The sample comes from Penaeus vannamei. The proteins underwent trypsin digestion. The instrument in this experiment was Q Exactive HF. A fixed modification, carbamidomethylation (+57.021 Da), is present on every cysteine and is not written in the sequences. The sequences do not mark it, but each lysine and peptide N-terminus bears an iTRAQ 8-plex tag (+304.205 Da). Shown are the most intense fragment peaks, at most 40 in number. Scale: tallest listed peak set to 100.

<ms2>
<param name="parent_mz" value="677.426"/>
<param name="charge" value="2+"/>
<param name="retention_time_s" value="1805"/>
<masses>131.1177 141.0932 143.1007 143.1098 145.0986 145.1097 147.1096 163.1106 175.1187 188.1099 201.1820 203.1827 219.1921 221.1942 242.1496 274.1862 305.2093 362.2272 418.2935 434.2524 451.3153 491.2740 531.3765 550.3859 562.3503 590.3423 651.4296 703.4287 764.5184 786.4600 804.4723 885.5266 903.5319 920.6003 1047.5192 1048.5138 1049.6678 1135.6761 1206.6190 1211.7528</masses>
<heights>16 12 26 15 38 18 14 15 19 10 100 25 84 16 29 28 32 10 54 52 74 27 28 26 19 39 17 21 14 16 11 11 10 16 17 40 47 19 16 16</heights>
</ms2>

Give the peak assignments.
mz,ion
451.3153,y1
550.3859,y2
651.4296,y3
764.5184,y4
920.6003,y6
434.2524,b1
491.2740,b2
590.3423,b3
703.4287,b4
804.4723,b5
903.5319,b6
786.4600,b5-H2O
885.5266,b6-H2O
562.3503,a3
305.2093,whole tag

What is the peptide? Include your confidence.
1) EGVITVK (probable, 90%)

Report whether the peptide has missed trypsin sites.
Zero missed sites.

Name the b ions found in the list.
b1, b2, b3, b4, b5 and b6.